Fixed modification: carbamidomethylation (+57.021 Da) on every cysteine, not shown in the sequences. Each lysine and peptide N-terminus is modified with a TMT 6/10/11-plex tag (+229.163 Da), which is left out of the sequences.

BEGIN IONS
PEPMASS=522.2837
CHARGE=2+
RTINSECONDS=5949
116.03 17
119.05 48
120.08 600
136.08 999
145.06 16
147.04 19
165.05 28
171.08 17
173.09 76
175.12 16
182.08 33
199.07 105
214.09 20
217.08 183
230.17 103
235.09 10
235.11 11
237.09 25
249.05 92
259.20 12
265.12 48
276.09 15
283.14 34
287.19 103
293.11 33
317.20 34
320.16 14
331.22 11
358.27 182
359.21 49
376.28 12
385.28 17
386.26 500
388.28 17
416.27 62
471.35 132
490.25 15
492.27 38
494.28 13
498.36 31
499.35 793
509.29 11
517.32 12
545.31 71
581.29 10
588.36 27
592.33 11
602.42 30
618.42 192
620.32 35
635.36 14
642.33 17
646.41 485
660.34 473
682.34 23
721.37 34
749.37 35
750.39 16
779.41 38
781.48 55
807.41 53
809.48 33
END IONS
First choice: GVIFYES [favoured]
Precursor neutral mass: 1042.553 Da
Fragment assignments: imm(F) 120.08, imm(Y) 136.08, y2-H2O 217.08, cleaved tag 230.17, y2 235.09, a1 259.20, int. YE-CO 265.12, b1 287.19, int. YE 293.11, a2 358.27, b2 386.26, a3 471.35, b3 499.35, a4 618.42, b4 646.41, a5 781.48, b5 809.48

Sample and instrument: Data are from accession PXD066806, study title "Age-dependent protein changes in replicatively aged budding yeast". The sample was taken from Saccharomyces cerevisiae. The sample: strain: BY4743 (diploid); material: isolated nuclei. Enzymatic digestion was performed using trypsin. The instrument was Q Exactive.